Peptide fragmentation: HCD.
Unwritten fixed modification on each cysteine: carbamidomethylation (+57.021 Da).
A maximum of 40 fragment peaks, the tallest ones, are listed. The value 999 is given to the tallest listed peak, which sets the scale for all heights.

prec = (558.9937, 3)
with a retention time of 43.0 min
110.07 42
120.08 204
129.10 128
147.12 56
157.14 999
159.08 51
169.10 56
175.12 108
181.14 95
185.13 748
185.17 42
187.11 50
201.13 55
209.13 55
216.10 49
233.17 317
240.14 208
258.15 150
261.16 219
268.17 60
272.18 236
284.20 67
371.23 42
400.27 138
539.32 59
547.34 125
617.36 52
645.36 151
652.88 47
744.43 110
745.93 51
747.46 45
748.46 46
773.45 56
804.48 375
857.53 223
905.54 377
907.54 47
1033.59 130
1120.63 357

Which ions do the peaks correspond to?
175.12 [y1 +R], 272.18 [y2 +P], 400.27 [y3 +K], 547.34 [y4 +F], 747.46 [y6 +SL], 804.48 [y7 +G], 905.54 [y8 +T], 1033.59 [y9 +Q], 1120.63 [y10 +S], 617.36 [y11^2 +L], 652.88 [y12^2 +A], 745.93 [y14^2 +VS], 185.13 [b2 +AI], 284.20 [b3 +V], 371.23 [b4 +S], 157.14 [a2], 159.08 [internal-SA], 169.10 [internal-VS-H2O], 187.11 [internal-VS], 201.13 [internal-LS], 216.10 [internal-SQ], 233.17 [internal-LF-CO], 240.14 [internal-VSA-H2O], 258.15 [internal-VSA], 261.16 [internal-LF], 120.08 [immonium F]

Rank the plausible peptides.
AIVSALSQTGSLFKPR - 99%

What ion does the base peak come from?
The identity of the m/z 157.14 peak is a2: the first 2 residues (AI), charge 1+, minus CO.

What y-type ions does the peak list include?
y1, y2, y3, y4, y6, y7, y8, y9, y10, y11, y12 and y14.